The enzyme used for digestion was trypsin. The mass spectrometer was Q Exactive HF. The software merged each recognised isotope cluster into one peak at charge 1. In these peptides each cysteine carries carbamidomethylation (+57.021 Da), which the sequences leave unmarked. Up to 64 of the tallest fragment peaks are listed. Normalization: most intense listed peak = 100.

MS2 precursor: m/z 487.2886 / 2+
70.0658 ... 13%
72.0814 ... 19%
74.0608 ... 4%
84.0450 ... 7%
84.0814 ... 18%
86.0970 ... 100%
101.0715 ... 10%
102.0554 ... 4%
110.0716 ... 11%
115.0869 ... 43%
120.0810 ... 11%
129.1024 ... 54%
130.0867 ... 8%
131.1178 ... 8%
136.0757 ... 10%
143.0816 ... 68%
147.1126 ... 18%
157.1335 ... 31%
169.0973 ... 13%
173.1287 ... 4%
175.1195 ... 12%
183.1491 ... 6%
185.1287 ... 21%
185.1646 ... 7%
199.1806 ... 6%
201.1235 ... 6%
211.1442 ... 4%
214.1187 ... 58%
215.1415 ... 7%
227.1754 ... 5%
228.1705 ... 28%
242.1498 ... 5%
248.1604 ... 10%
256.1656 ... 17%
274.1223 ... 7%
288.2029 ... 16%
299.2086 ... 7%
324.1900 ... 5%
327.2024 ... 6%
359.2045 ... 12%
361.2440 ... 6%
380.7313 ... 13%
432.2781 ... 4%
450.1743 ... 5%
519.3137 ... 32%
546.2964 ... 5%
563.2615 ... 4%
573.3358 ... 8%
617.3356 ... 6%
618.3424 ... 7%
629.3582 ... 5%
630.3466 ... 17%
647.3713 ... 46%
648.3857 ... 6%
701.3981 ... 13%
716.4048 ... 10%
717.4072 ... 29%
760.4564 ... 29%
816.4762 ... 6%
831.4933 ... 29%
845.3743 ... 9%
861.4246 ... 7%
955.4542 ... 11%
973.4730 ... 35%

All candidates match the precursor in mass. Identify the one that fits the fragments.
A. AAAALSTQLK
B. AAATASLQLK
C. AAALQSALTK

C fits best.

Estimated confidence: near certain, 99%
What each peak is:
- 74.0608: immonium T
- 84.0450: immonium Q-NH3
- 84.0814: immonium K-NH3
- 86.0970: immonium L/I
- 101.0715: immonium Q
- 115.0869: a2+
- 129.1024: y1-H2O+
- 130.0867: y1-NH3+
- 143.0816: b2+
- 147.1126: y1+
- 157.1335: int AL-CO
- 185.1287: int AL
- 214.1187: b3+
- 242.1498: int LQ
- 248.1604: y2+
- 256.1656: int AAL
- 299.2086: a4+
- 324.1900: y6++
- 327.2024: b4+
- 361.2440: y3+
- 380.7313: y7++
- 432.2781: y4+
- 519.3137: y5+
- 629.3582: y6-H2O+
- 630.3466: y6-NH3+
- 647.3713: y6+
- 760.4564: y7+
- 831.4933: y8+